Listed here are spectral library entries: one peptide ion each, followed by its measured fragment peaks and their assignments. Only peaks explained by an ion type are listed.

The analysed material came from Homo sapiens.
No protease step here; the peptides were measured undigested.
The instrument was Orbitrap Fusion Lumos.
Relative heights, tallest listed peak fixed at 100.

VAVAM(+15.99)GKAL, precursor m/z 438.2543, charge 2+
132.102 9 y1
143.118 67 a2
171.113 80 b2
186.123 17 internal GK
203.138 4 y2
270.181 6 b3
303.667 5 y6^2+
318.146 7 internal VAM(+15.99)
331.233 7 y3
333.159 18 internal M(+15.99)GK
388.254 21 y4
404.194 7 internal AM(+15.99)GK
535.290 32 y5
542.330 10 y6-CH4SO
606.327 100 y6
641.398 21 y7-CH4SO
705.395 42 y7
776.433 28 y8
Confidence: near certain

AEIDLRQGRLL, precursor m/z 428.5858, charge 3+
173.092 17 a2
201.087 8 b2
458.307 1 y4
586.366 3 y5
725.441 3 y6-NH3
742.466 12 y6
838.526 4 y7-NH3
855.549 99 y7
953.550 6 y8-NH3
970.577 43 y8
1066.639 2 y9-NH3
1083.661 100 y9
1194.692 15 y10-H2O
1212.703 52 y10
Confidence: near certain

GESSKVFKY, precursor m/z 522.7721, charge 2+
120.080 3 imm. F
136.076 9 imm. Y
159.076 9 a2
182.081 10 y1
187.071 11 b2
310.175 3 y2
423.227 3 b8-H2O^2+
588.295 5 b6
735.367 10 b7
771.437 5 y6
858.471 26 y7
1044.536 100 parent
Confidence: near certain